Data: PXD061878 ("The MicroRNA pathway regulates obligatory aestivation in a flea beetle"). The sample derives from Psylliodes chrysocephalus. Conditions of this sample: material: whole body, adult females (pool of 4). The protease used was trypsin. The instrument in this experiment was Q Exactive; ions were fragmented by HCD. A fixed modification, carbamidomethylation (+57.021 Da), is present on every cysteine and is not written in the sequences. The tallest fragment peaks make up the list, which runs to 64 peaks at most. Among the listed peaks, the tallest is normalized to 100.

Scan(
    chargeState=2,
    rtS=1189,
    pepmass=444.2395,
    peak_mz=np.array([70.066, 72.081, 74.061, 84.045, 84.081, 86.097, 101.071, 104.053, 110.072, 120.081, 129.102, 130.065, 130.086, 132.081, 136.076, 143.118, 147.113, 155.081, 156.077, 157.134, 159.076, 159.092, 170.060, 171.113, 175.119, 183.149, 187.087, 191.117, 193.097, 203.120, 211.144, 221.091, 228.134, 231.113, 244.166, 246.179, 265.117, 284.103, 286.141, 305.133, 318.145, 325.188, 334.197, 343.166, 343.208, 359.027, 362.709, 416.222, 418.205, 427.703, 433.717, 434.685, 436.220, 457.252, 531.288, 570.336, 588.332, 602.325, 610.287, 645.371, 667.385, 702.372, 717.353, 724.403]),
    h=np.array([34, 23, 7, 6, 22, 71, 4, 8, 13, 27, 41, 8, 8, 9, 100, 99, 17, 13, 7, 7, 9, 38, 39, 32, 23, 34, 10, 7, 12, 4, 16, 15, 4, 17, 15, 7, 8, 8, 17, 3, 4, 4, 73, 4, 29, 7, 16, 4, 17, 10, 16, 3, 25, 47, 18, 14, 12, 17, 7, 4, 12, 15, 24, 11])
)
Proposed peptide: YGPINPAR
Assignment confidence: 0.99
Other candidates: nothing close
Mods: none
Chemical formula: C40H62N12O11
Precursor mass error: -1.9 ppm
Backbone bonds with an ion: 6 of 7
From protein: Beta-hexosaminidase (PSYICH_LOCUS11980, A0A9P0D6B9)
Location: 308-315
Taxon: Psylliodes chrysocephalus
Measured neutral mass: 886.464 Da
Stretches of unproven order: P6-A7
Peak identities:
ion	m/z
immonium P	70.066
immonium L/I	86.097
immonium Y	136.076
y1	175.119
a2	193.097
b2	221.091
b3	318.145
int PIN	325.188
y6²⁺	334.197
y3	343.208
y7²⁺	362.709
y4	457.252
y5	570.336
y6	667.385
y7	724.403